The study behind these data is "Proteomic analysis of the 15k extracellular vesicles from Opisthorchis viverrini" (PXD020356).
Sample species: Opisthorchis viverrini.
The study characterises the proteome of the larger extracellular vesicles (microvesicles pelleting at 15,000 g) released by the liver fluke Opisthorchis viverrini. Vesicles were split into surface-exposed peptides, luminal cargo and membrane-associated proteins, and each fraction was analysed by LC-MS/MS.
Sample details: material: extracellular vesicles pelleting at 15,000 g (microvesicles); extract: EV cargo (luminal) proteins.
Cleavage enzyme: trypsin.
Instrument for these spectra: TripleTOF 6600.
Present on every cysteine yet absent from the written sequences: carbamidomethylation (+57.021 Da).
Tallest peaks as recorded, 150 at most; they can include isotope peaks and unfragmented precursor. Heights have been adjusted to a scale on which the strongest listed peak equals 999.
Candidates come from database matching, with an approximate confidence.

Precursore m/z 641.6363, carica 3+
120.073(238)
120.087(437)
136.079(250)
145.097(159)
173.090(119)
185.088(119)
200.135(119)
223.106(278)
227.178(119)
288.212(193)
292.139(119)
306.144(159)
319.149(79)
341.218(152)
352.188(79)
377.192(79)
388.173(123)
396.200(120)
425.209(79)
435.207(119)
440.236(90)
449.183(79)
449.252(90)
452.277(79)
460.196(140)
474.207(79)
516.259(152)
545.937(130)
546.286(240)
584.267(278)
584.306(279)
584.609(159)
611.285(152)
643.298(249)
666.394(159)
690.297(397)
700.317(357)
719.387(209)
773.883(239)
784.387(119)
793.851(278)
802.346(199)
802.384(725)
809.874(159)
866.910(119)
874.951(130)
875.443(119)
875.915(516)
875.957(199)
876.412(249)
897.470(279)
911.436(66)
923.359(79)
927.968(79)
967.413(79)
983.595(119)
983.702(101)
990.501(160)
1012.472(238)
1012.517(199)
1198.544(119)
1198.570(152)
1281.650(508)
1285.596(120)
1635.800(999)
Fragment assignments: a2 145.097; b2 173.090; internal TFG 306.144; y15+++ 584.267; y11++ 643.298; y6 666.394; y12++ 700.317; y14-NH3++ 793.851; y14++ 802.384; y15-H2O++ 866.910; y15++ 875.915; y15++ M+1 876.412; y8 897.470; y9 1012.517; y10 1198.570; y11 1285.596
Proposed sequence: ATFGFNSWDACAAHVLR, 99%
PTMs: only the fixed ones; Elemental formula: C86H123N25O24S; Error: -1.2 ppm; Matched intensity: 32%; Backbone bonds with an ion: 8 of 16; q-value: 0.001; Protein match: Serine proteinase inhibitor (X801_08648, A0A1S8WM75); Location: 38-54; Precursor neutral mass: 1921.887 Da; Residues the ladder does not order: A1-T2, G4-F5, A10-C11, A12-R17